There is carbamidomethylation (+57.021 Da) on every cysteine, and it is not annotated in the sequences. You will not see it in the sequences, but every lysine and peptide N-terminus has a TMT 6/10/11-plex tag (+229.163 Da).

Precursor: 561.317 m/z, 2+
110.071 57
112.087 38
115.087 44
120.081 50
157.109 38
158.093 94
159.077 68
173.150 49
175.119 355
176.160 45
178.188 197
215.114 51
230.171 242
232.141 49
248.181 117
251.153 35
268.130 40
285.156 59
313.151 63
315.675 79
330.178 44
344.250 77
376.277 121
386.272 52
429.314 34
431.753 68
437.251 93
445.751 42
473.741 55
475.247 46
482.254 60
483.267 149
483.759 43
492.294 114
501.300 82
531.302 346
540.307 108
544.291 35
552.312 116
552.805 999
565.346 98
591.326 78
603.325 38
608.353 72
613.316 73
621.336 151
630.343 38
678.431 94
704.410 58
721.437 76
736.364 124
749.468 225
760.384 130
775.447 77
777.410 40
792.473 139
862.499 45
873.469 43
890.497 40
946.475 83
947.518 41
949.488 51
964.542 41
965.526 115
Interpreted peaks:
ion	m/z
imm(R-NH3)	112.087
imm(F)	120.081
y1-H2O+	157.109
y1-NH3+	158.093
y1+	175.119
y2-NH3+	215.114
intact tag	230.171
y2+	232.141
b1+	386.272
b5++	445.751
y4+	492.294
b2+	501.300
parent-H2O++	552.312
parent-NH3++	552.805
y5-H2O+	603.325
b3-NH3+	613.316
y5+	621.336
b3+	630.343
y6+	736.364
b4-NH3+	760.384
b4+	777.410
a5+	862.499
b5-NH3+	873.469
b5+	890.497
b6+	947.518
Leading candidate: RDEFLGR, 0.99
PTMs: only the fixed ones
Chemical formula: C46[13C]4H81N14[15N]O14
Theoretical neutral mass: 1120.6192 Da
Bonds covered: 6 of 6
Protein: Mitochondrial disaggregase (CLPB, Q9H078)
Location: 555-561
Measured neutral mass: 1120.619 Da
Residues whose order the peaks leave open: none

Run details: The sample material stems from Homo sapiens. Proteins were subjected to digestion with trypsin. Precursors were fragmented using HCD; instrument: Q Exactive.